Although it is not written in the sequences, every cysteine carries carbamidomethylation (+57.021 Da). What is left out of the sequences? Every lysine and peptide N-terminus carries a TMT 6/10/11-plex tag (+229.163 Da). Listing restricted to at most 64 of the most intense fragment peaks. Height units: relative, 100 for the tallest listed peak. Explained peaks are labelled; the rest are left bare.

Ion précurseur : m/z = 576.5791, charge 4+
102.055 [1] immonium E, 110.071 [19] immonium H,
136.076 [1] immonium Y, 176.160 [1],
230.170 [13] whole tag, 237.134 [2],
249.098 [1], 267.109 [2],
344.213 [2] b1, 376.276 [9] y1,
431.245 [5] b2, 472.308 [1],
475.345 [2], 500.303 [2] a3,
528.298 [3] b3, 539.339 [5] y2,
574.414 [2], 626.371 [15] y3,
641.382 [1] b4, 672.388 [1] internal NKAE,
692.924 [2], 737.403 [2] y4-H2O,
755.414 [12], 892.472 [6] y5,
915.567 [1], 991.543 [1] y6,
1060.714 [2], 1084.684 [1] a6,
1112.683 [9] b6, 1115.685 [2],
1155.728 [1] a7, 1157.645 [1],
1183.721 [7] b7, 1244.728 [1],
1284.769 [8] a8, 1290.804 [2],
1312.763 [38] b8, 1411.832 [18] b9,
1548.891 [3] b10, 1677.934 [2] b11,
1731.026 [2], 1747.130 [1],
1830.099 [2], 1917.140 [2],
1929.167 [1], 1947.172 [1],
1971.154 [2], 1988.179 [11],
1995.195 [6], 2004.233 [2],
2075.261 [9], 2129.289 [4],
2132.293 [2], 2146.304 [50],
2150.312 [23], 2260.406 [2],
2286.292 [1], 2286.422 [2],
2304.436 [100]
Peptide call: NSPLNKAEVHESYK
Estimated confidence: near certain
Other possibilities: n/a
Formula: C94[13C]12H170N23[15N]3O30; Monoisotopic mass: 2302.2890 Da; Precursor mass error: -0.7 ppm; Bond coverage: 12 of 13; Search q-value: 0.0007; Protein: Peroxisomal acyl-coenzyme A oxidase 1 (ACOX1, Q15067); Location: 638-651; Taxon: Homo sapiens; Neutral mass: 2302.287 Da

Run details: Species: Homo sapiens. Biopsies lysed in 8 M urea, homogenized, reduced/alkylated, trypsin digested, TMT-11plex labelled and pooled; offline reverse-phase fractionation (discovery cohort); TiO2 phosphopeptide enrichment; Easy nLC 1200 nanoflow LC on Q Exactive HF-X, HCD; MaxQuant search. The sample: material: esophageal biopsy; multiplexed: Barrett's esophagus, paired adjacent normal and non-Barrett's control biopsies. Proteins were subjected to digestion with trypsin. Tandem mass spectra were obtained on Q Exactive HF-X. Fragment peaks have been charge-reduced to 1+ wherever their charge could be determined.